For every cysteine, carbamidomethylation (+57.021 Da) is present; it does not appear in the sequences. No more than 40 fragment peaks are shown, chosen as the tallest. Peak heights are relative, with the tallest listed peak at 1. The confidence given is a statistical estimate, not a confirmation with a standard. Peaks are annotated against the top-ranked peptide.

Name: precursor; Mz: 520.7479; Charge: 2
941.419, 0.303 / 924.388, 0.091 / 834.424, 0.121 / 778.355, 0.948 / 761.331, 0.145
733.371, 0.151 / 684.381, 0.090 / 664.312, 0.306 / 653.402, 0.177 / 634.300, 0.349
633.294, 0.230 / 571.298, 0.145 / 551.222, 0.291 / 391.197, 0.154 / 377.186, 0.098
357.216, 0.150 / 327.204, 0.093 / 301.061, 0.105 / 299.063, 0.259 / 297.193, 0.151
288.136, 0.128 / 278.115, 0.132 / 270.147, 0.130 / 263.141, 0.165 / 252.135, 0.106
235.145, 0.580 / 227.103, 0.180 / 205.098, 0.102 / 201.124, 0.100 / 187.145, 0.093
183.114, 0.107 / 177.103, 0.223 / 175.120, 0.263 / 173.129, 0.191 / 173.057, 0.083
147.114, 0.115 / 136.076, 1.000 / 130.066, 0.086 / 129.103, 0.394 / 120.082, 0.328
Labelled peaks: {"y1 +R": 175.120, "y3 +SE": 391.197, "y4 +C": 551.222, "y5 +L": 664.312, "y6 +N": 778.355, "y7 +Y": 941.419, "b2 +VY": 263.141, "b3 +N": 377.186, "y6-NH3": 761.331, "y7-NH3": 924.388, "a2": 235.145, "internal YN": 278.115, "Y immonium": 136.076}
Plausible peptides:
1. VYNLCSER | 99%
Molecular formula: C43H69N13O15S; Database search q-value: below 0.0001; Measured neutral mass: 1039.481 Da; Residues the ladder does not order: S6-E7

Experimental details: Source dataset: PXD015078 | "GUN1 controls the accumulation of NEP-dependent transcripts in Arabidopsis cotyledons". The sample was obtained from Arabidopsis thaliana. Sample conditions: strain: Col-0; genotype: wild type; material: seedlings (cotyledons); treatment: lincomycin; time: 6 days after sowing; extract: soluble protein fraction. For digestion, trypsin was used. Spectra were acquired on Q Exactive.